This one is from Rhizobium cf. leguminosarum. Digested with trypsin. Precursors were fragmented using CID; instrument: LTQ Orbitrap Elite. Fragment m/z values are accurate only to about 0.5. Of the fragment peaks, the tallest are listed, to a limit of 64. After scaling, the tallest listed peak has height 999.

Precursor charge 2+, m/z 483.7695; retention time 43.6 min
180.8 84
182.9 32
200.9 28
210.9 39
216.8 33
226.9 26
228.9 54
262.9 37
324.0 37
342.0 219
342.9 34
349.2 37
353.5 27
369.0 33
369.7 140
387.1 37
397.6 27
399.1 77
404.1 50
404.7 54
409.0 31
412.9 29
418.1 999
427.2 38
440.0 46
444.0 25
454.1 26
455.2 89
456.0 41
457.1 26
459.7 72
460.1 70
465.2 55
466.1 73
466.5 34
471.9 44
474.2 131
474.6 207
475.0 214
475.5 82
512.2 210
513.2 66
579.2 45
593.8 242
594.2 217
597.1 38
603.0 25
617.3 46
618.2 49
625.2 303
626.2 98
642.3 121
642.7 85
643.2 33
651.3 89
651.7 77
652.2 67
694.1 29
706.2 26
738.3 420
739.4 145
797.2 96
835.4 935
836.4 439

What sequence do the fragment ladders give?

In neutral form, the 2+ precursor at m/z 483.7695 has a mass of 965.524 Da.

y series, C-terminal end first, starting from the mass of water plus a proton (19.018):
y? 349.2: +330.2 = a stretch that the mass alone does not identify
y? 512.2: +163.0 = Y
y? 625.2: +113.0 = L/I
y? 738.3: +113.1 = L/I
y? 835.4: +97.1 = P
MH+ - last y ion: 131.1 = M

b series (read from the N-terminus; start 1.007, a proton):
b2 228.9: +227.9 = a gap consistent with D + L/I, or E + V, or M + P, or N + N
b3 342.0: +113.1 = L/I
b4 455.2: +113.2 = L/I
b5 618.2: +163.0 = Y
Delta mass, final b ion to full peptide (MH+ minus water): 330.3 = a stretch that the mass alone does not identify

These singly charged ions give only part of the sequence: MPLLY{330.2}. L is written for L/I.

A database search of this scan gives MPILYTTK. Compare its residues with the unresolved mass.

Gap 330.2 -> TTK (330.190)
The peptide's calculated mass is 965.526 Da.

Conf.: 99%
Ion assignments: {"210.9": "b2-H2O", "228.9": "b2", "342.0": "b3", "349.2": "y3", "369.7": "y6^2+", "418.1": "y7^2+", "427.2": "a4", "455.2": "b4", "474.6": "precursor-H2O^2+", "512.2": "y4", "513.2": "y4 M+1", "618.2": "b5", "625.2": "y5", "626.2": "y5 M+1", "738.3": "y6", "739.4": "y6 M+1", "835.4": "y7", "836.4": "y7 M+1"}